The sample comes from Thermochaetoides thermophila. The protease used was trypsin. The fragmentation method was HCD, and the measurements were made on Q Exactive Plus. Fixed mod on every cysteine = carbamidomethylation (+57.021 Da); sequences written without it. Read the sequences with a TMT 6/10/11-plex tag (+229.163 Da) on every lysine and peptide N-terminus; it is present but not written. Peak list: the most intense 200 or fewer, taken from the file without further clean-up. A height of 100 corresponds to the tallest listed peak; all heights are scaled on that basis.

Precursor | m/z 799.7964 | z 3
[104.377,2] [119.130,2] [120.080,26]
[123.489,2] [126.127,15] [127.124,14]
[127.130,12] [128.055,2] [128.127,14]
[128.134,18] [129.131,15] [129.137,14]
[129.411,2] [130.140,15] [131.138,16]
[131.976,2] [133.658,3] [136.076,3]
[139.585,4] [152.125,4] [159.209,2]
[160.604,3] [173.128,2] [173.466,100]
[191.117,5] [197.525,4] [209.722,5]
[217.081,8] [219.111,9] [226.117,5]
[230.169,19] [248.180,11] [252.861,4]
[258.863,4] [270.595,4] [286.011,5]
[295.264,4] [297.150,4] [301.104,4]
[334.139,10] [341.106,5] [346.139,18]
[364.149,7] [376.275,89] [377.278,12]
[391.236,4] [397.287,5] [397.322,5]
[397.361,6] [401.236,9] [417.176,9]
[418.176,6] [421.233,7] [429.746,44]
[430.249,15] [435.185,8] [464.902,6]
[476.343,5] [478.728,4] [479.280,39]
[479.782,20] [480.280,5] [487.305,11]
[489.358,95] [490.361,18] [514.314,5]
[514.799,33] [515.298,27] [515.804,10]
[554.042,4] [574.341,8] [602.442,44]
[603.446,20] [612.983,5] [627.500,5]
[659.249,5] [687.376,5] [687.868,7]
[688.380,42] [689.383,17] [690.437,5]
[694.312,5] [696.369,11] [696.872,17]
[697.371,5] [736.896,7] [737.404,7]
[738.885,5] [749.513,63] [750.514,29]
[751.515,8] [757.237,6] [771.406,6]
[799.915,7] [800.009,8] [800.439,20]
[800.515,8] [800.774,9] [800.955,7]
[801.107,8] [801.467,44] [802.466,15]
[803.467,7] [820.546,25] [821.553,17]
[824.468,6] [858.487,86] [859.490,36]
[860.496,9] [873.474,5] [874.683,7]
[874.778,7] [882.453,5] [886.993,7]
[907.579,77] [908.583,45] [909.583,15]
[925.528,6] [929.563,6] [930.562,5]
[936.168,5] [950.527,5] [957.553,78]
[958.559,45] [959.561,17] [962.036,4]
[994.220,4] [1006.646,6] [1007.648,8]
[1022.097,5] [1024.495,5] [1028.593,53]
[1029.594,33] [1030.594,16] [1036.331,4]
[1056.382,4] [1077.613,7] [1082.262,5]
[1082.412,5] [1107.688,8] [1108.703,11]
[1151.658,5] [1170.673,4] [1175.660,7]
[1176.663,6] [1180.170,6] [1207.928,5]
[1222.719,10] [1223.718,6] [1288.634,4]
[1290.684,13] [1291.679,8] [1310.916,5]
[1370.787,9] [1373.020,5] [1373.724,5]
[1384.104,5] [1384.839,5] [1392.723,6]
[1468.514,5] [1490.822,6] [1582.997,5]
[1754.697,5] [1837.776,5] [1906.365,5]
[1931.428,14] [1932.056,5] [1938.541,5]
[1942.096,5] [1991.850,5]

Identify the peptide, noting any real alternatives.
#1 ASVSNIGVAFDTVSAFILK (99%)

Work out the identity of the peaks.
120.080  imm F
126.127  reporter
127.124  reporter
127.130  reporter
128.127  reporter
128.134  reporter
129.131  reporter
129.137  reporter
130.140  reporter
131.138  reporter
191.117  internal AF-CO
217.081  internal DT
219.111  internal AF
230.169  cleaved tag
334.139  internal AFD
346.139  internal FDT-H2O
364.149  internal FDT
376.275  y1+
377.278  y1+ isotope
435.185  internal AFDT
487.305  b3+
489.358  y2+
490.361  y2+ isotope
574.341  b4+
602.442  y3+
603.446  y3+ isotope
688.380  b5+
689.383  b5+ isotope
749.513  y4+
750.514  y4+ isotope
751.515  y4+ 2nd isotope
801.467  b6+
802.466  b6+ isotope
803.467  b6+ 2nd isotope
820.546  y5+
821.553  y5+ isotope
858.487  b7+
859.490  b7+ isotope
860.496  b7+ 2nd isotope
907.579  y6+
908.583  y6+ isotope
909.583  y6+ 2nd isotope
929.563  a8+
930.562  a8+ isotope
957.553  b8+
958.559  b8+ isotope
959.561  b8+ 2nd isotope
1006.646  y7+
1028.593  b9+
1029.594  b9+ isotope
1030.594  b9+ 2nd isotope
1107.688  y8+
1175.660  b10+
1176.663  b10+ isotope
1222.719  y9+
1223.718  y9+ isotope
1290.684  b11+
1291.679  b11+ isotope
1373.724  b12-H2O+

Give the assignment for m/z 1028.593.
The ion b9+ gives the peak at m/z 1028.593; it corresponds to the first 9 residues (ASVSNIGVA), charge 1+.